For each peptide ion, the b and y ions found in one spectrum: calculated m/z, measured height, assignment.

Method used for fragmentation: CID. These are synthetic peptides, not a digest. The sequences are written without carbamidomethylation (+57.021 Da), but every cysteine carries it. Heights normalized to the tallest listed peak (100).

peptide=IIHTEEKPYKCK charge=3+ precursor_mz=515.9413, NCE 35
227.1754 6 b2
307.1435 2 y2
348.1809 11 y5²⁺
364.2343 8 b3
412.2284 16 y6²⁺
426.2347 2 b7²⁺
435.2384 37 y3
465.2820 2 b4
476.7497 11 y7²⁺
541.2710 3 y8²⁺
591.7948 17 y9²⁺
594.3246 5 b5
598.3018 2 y4
620.3402 1 b10²⁺
660.3243 100 y10²⁺
695.3545 14 y5
700.3556 3 b11²⁺
716.8663 8 y11²⁺
723.3672 10 b6
851.4622 3 b7

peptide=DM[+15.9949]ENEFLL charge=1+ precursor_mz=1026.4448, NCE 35
392.2544 3 y3
506.1552 3 b4
521.2970 1 y4
635.3399 15 y5
764.3825 10 y6
782.2662 41 b6
895.3502 100 b7

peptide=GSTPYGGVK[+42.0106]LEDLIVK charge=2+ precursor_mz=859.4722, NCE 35
359.2653 2 y3
472.3493 3 y4
587.3763 4 y5
688.3952 2 y12²⁺
716.4189 6 y6
719.3359 2 b8
736.8852 100 b14²⁺
787.4454 15 y14²⁺
829.5029 8 y7
830.9614 2 y15²⁺
889.4414 2 b9
999.6085 16 y8
1002.5255 3 b10
1098.6769 4 y9
1131.5681 2 b11
1155.6984 8 y10
1212.7198 14 y11
1246.5950 2 b12
1359.6791 2 b13
1375.7832 2 y12
1472.7632 6 b14
1571.8315 3 b15

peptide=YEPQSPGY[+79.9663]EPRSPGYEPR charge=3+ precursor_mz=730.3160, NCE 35
272.1717 6 y2
293.1132 6 b2
529.7725 12 y9²⁺
605.2566 6 b5
718.3519 12 y6
792.8458 62 y13²⁺
813.3352 12 b14²⁺
836.3618 44 y14²⁺
948.9174 100 y16²⁺
959.3882 12 b16²⁺

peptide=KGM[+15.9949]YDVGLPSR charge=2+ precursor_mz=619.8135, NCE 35
175.1190 1 y1
262.1510 1 y2
333.1591 2 b3
359.2037 50 y3
472.2878 9 y4
496.2224 4 b4
527.2553 1 y9²⁺
529.3093 60 y5
555.7661 3 y10²⁺
611.2494 58 b5
628.3777 100 y6
710.3178 11 b6
743.4046 29 y7
767.3392 4 b7
880.4233 28 b8
906.4680 27 y8
1053.5034 8 y9
1064.5081 4 b10
1110.5248 53 y10

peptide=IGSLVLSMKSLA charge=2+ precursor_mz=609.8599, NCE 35
203.1390 3 y2
258.1448 7 b3
290.1711 2 y3
371.2289 9 b4
418.2660 8 y4
424.7491 5 y8²⁺
465.2781 4 b9²⁺
470.2973 41 b5
481.2912 2 y9²⁺
524.8072 9 y10²⁺
549.3065 13 y5
553.3179 23 y11²⁺
565.3361 27 b11²⁺
583.3813 36 b6
636.3385 62 y6
670.4134 5 b7
749.4226 100 y7
801.4539 5 b8
848.4910 37 y8
929.5488 16 b9
961.5751 4 y9
1016.5809 5 b10
1048.6071 5 y10
1105.6285 3 y11

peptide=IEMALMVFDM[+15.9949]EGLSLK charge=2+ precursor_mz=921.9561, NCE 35
347.2289 26 y3
374.1744 3 b3
445.2115 8 b4
460.3130 9 y4
517.3344 16 y5
528.2575 2 y9²⁺
558.2956 17 b5
577.7917 2 y10²⁺
643.3120 1 y11²⁺
646.3770 12 y6
689.3361 23 b6
699.8540 3 y12²⁺
735.3726 2 y13²⁺
788.4045 35 b7
793.4124 15 y7
800.8928 14 y14²⁺
865.4141 5 y15²⁺
908.4393 39 y8
935.4729 7 b8
1050.4999 8 b9
1055.5078 100 y9
1154.5762 61 y10
1197.5353 8 b10
1285.6167 49 y11
1326.5779 11 b11
1383.5994 11 b12
1398.7007 14 y12
1469.7378 5 y13
1496.6833 33 b13
1583.7155 7 b14
1600.7783 3 y14
1696.7994 6 b15